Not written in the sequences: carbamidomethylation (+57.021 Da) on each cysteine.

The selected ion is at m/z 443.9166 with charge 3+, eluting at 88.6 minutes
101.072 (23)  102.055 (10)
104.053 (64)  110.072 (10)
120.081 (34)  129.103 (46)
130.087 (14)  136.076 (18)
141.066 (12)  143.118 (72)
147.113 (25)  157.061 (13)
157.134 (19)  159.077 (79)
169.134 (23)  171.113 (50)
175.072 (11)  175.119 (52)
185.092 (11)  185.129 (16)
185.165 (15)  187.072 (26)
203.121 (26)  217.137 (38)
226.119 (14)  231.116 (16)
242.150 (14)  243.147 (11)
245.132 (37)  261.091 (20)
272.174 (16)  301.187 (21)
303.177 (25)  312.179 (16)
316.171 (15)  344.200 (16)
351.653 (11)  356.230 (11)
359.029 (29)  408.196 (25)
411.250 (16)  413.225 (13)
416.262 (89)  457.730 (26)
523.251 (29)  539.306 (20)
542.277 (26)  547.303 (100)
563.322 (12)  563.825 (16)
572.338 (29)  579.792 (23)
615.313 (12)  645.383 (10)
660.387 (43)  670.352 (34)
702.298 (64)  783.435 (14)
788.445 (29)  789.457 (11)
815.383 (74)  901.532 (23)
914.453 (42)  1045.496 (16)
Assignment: DANKLQIMLQR (prob. 90%)
Chemical formula: C56H100N18O17S
Precursor error: +3.4 ppm
Intensity explained: 37%
Order taken from the database: D1-A2, N3-K4
Assignments: y1 175.119; y2 303.177; y3 416.262; y4 547.303; y5 660.387; y6 788.445; y7 901.532; y9^2 572.338; b2 187.072; b6 670.352; b7 783.435; y9-NH3^2 563.825; a2 159.077; int NKL 356.230; imm(Q) 101.072; imm(M) 104.053

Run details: The biological material was derived from Homo sapiens. Recorded for this sample: material: glioblastoma cell line cells. Fragmentation = HCD.